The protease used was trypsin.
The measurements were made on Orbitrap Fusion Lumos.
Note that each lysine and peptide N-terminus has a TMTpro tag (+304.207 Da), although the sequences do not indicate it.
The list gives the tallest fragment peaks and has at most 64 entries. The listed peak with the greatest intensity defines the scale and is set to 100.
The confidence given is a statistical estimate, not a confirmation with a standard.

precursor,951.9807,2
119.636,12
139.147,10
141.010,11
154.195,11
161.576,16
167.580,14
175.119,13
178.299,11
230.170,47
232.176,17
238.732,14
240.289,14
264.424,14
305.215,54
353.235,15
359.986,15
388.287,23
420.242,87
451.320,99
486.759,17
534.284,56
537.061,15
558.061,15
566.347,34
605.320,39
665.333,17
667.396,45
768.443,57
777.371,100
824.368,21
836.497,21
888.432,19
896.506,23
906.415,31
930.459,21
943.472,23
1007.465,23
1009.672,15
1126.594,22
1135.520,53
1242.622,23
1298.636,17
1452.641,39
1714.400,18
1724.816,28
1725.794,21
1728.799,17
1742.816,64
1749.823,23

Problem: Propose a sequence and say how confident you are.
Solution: DNAGDETQTTDK 0.99

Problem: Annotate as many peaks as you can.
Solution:
b5+	777.37
y1+	451.32
b1+	420.24
y4+	768.44
b2+	534.28
whole tag	305.22
b8+	1135.52
y3+	667.40
b11+	1452.64
b3+	605.32
y2+	566.35
b6+	906.42
b7+	1007.47
y5+	896.51
prec-NH3++	943.47
y7+	1126.59
y9+	1298.64

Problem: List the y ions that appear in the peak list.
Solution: y1, y2, y3, y4, y5, y7 and y9.

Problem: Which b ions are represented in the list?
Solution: b1, b2, b3, b5, b6, b7, b8 and b11.

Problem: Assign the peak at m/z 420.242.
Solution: The ion observed at m/z 420.242 is b1+. It represents the first residue (D), charge 1+.

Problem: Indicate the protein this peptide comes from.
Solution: Podoplanin (Pdpn, Q62011), residues 121 to 132.